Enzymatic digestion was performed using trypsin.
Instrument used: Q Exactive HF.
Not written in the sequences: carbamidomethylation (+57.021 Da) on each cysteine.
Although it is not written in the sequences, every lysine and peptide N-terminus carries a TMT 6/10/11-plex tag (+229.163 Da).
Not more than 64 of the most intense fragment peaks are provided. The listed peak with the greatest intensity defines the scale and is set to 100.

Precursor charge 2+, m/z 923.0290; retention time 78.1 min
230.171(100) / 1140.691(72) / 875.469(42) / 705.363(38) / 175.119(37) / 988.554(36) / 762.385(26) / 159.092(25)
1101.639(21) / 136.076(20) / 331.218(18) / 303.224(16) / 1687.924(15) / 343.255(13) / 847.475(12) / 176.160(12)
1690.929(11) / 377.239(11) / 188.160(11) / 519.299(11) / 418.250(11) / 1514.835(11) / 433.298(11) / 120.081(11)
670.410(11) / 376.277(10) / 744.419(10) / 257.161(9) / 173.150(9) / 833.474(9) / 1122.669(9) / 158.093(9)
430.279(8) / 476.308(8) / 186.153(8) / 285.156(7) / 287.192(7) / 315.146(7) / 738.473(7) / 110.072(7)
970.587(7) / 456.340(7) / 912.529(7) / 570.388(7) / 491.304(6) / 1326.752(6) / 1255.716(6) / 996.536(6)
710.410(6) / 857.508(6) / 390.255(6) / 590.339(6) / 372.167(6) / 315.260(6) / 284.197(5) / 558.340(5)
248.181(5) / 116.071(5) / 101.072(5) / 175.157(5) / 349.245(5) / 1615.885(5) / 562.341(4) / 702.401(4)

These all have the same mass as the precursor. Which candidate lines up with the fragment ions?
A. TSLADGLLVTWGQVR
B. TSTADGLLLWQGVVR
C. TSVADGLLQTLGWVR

B, peptide TSTADGLLLWQGVVR.

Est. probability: 99%
Peak assignments:
230.171  cleaved tag
1140.691  y10
875.469  b7
705.363  b5
175.119  y1
988.554  b8
762.385  b6
159.092  immonium W
1101.639  b9
331.218  b1
303.224  a1
847.475  a7
519.299  b3
418.250  b2
1514.835  y14
744.419  y6
257.161  y2-17
158.093  y1-17
430.279  y4
285.156  internal QGV
315.146  internal WQ
970.587  y8
491.304  a3
1326.752  y12
1255.716  y11
857.508  y7
390.255  a2
590.339  b4
372.167  internal WQG
284.197  internal GLL
558.340  y5
101.072  immonium Q
562.341  y10-17(2+)